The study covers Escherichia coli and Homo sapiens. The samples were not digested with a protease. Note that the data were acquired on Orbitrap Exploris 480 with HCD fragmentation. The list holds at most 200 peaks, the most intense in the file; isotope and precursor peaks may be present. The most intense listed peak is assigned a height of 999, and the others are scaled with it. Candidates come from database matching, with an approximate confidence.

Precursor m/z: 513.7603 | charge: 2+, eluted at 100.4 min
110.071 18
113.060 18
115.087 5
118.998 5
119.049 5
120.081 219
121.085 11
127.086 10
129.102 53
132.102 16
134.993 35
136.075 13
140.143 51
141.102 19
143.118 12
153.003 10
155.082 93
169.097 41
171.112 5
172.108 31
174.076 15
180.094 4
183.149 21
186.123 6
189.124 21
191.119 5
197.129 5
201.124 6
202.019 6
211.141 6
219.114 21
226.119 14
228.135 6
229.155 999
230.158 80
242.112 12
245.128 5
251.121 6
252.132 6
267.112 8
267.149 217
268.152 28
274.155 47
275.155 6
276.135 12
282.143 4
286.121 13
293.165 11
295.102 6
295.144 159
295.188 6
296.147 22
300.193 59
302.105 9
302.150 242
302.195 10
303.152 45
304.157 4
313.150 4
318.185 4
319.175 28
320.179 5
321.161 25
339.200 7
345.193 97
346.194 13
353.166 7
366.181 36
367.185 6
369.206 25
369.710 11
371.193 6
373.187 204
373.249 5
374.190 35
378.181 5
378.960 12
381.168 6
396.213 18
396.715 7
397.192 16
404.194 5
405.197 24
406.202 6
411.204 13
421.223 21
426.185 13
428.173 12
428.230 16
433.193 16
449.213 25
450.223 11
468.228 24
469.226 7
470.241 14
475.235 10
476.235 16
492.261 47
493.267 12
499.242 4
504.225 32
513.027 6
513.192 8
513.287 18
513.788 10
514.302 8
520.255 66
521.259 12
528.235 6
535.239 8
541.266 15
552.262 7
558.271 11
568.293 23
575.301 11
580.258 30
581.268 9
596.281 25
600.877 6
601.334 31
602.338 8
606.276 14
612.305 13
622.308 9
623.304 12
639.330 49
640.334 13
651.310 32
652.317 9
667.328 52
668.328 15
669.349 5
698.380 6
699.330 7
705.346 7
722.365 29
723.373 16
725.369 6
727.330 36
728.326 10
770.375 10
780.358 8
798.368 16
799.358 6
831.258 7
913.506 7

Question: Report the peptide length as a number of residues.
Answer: 9 amino acid residues.

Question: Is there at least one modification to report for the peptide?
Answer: No modification to report.

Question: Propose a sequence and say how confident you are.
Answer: FFMPGFAPL [99%]

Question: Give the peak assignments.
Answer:
immonium F: 120.08
immonium F isotope: 121.09
int(PG-CO): 127.09
y1: 132.10
int(AP-CO): 141.10
int(PG): 155.08
int(AP): 169.10
int(FA-CO): 191.12
int(FA): 219.11
y2: 229.16
y2 isotope: 230.16
a2: 267.15
a2 isotope: 268.15
int(GFA): 276.14
int(MPG): 286.12
b2: 295.14
b2 isotope: 296.15
y3: 300.19
int(PGF): 302.15
int(PGF) isotope: 303.15
int(PGF) 2nd isotope: 304.16
int(PGFA): 373.19
int(PGFA) isotope: 374.19
b3: 426.19
int(FMPG): 433.19
int(PGFAP): 470.24
a5: 552.26
b5: 580.26
y6: 601.33
y6 isotope: 602.34
a6: 699.33
b6: 727.33
a7: 770.38
b7-H2O: 780.36
b7: 798.37

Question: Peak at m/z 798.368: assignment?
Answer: The ion b7 accounts for m/z 798.368: the first 7 residues (FFMPGFA), charge 1+.

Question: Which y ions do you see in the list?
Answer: y1, y2, y3 and y6.